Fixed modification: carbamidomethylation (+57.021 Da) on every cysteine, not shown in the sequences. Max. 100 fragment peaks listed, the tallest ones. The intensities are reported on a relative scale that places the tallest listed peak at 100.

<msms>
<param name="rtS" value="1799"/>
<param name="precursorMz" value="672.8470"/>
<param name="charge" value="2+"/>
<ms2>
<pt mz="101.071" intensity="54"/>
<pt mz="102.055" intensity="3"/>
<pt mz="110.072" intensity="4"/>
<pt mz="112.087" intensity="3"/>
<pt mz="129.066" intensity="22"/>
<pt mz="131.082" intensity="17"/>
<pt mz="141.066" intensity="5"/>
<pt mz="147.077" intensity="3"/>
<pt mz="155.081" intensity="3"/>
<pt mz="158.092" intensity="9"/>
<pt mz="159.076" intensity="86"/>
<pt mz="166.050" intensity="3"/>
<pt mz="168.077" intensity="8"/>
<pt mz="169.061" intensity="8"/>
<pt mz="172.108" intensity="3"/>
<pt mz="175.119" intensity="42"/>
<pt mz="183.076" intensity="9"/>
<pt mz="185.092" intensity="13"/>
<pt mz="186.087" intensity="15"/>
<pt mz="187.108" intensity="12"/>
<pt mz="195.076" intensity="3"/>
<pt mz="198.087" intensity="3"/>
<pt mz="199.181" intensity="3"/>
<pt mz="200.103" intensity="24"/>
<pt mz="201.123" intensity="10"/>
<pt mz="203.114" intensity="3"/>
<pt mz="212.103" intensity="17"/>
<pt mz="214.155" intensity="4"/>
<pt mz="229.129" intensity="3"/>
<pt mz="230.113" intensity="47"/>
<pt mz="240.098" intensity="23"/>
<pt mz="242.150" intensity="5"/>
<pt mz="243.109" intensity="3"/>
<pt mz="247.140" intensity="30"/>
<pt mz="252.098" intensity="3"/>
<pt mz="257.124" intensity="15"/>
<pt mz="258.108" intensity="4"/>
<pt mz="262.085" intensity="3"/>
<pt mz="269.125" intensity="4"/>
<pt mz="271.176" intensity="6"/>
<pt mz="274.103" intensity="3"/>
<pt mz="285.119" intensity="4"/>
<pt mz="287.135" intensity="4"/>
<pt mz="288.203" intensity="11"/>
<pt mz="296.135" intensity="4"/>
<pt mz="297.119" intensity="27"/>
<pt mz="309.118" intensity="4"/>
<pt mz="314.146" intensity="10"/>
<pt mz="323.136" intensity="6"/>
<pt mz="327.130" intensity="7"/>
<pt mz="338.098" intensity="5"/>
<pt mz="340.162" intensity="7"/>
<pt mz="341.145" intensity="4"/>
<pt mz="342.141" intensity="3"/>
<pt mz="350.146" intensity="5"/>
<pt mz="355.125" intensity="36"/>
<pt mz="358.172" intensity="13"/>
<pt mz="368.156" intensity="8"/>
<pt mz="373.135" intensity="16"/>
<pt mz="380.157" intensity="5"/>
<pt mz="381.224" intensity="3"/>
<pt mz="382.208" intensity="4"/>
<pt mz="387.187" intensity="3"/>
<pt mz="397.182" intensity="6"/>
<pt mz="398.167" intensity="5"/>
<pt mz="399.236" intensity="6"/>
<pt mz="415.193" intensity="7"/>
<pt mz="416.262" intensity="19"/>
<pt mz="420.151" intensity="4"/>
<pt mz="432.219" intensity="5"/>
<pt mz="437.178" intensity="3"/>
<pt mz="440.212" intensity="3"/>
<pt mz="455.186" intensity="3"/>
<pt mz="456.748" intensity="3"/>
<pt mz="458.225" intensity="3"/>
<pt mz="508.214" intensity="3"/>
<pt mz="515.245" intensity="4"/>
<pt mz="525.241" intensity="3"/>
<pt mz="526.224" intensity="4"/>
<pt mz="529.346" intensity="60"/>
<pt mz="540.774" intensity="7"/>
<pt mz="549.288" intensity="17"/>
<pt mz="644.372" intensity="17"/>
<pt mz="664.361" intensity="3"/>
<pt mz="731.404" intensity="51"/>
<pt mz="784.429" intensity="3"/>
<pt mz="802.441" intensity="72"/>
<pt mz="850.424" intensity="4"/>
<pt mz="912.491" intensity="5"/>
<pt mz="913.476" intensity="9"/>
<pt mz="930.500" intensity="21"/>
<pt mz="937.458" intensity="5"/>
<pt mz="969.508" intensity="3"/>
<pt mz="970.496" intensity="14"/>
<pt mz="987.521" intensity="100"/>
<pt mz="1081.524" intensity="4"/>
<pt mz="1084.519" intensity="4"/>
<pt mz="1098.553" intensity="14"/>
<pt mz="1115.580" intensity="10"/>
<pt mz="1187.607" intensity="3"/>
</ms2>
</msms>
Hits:
  TGAQGQASDIQIR (99%)
Matched intensity: 71%
Cleavages seen: 11 of 12
Protein: Putative ATP-dependent Clp protease proteolytic subunit-like (clpR, Q9L4P4)
Protein positions: 151-163
Protein's organism: Synechococcus elongatus
Observed mass: 1343.679 Da
Residues whose order the peaks leave open: T1-G2
Annotation: 175.119 -> y1+, 288.203 -> y2+, 416.262 -> y3+, 529.346 -> y4+, 644.372 -> y5+, 731.404 -> y6+, 802.441 -> y7+, 930.500 -> y8+, 987.521 -> y9+, 1115.580 -> y10+, 159.076 -> b2+, 230.113 -> b3+, 358.172 -> b4+, 415.193 -> b5+, 158.092 -> y1-NH3+, 271.176 -> y2-NH3+, 399.236 -> y3-NH3+, 784.429 -> y7-H2O+, 912.491 -> y8-H2O+, 913.476 -> y8-NH3+, 456.748 -> y8-H2O++, 969.508 -> y9-H2O+, 970.496 -> y9-NH3+, 1098.553 -> y10-NH3+, 549.288 -> y10-H2O++, 141.066 -> b2-H2O+, 212.103 -> b3-H2O+, 340.162 -> b4-H2O+, 341.145 -> b4-NH3+, 397.182 -> b5-H2O+, 398.167 -> b5-NH3+, 525.241 -> b6-H2O+, 526.224 -> b6-NH3+, 131.082 -> a2+, 129.066 -> int GA, 172.108 -> int AQ-CO, 186.087 -> int QG, 200.103 -> int AQ, 214.155 -> int IQ-CO, 242.150 -> int IQ, 257.124 -> int GAQ, 269.125 -> int QAS-H2O, 274.103 -> int ASD, 287.135 -> int QAS, 314.146 -> int QGQ, 387.187 -> int ASDI, 101.071 -> imm. Q, 112.087 -> imm. R-NH3

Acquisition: Source organism: Synechococcus elongatus PCC 7942 = FACHB-805. Experimental condition: strain: PCC 7942; material: isolated thylakoid membranes; genotype: wild type; medium: BG11; treatment: growth light (40 µmol photons m-2 s-1); time: 14 days. The peptides result from digestion with trypsin. Spectrometer: Q Exactive.